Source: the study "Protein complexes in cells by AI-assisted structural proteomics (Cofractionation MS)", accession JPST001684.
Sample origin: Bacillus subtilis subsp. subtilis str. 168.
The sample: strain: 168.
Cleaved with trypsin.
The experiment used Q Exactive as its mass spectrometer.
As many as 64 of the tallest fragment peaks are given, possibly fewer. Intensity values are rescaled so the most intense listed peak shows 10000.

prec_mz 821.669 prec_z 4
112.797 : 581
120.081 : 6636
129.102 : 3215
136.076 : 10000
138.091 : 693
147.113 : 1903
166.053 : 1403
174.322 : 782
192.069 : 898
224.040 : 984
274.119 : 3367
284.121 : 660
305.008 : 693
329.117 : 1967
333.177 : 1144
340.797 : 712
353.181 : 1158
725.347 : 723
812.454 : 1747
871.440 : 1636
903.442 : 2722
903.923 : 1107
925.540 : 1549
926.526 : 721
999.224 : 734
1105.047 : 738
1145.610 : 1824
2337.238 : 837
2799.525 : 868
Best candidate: KVGLIDADIYGFSVPDM[Oxidation]M[Oxidation]GITVRPTIEGEK - weak, 60%
Observed mass: 3282.647 Da
Labelled peaks: Imm-Y at 136.076; Imm-F at 120.081; y1-H2O at 129.102; y16^2 at 903.442; y1 at 147.113; b11 at 1145.610; b8 at 812.454; y16-CH4SO^2 at 871.440; b9 at 925.540; y3 at 333.177